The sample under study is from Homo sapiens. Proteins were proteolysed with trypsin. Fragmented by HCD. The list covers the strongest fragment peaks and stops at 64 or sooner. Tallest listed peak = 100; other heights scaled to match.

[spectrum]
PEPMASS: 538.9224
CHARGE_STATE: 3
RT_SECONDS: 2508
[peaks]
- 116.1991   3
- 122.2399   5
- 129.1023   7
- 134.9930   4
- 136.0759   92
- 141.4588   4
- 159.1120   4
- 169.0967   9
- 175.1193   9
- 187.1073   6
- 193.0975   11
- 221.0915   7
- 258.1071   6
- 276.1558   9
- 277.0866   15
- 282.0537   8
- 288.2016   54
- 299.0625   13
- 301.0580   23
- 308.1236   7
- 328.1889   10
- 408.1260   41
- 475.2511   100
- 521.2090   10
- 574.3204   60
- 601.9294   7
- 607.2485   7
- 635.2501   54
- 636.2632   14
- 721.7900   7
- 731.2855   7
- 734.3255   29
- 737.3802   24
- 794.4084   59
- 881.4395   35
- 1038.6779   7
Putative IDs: {"M[+15.9949]EMINVSGYVAQEK": "98%"}
PTMs: oxidation on M1; Theoretical neutral mass: 1613.7429 Da; Matched intensity: 76%; Bond coverage: 10 of 13; From protein: Lon protease homolog, mitochondrial (LONP1, P36776); Location: 653-666; Species: Homo sapiens; Order not shown by the fragments: M1-E2, A11-Q12, E13-K14
Assigned peaks: 475.2511 is y(4), 136.0759 is imm Y, 574.3204 is y(5), 794.4084 is y(7), 635.2501 is b(5), 408.1260 is b(3), 881.4395 is y(8), 734.3255 is b(6), 737.3802 is y(6), 277.0866 is b(2), 193.0975 is GY-28 internal, 521.2090 is b(4), 169.0967 is VS-18 internal, 276.1558 is y(2), 129.1023 is y(1)-18, 308.1236 is SGY internal, 221.0915 is GY internal, 187.1073 is VS internal, 258.1071 is QE internal, 159.1120 is VS-28 internal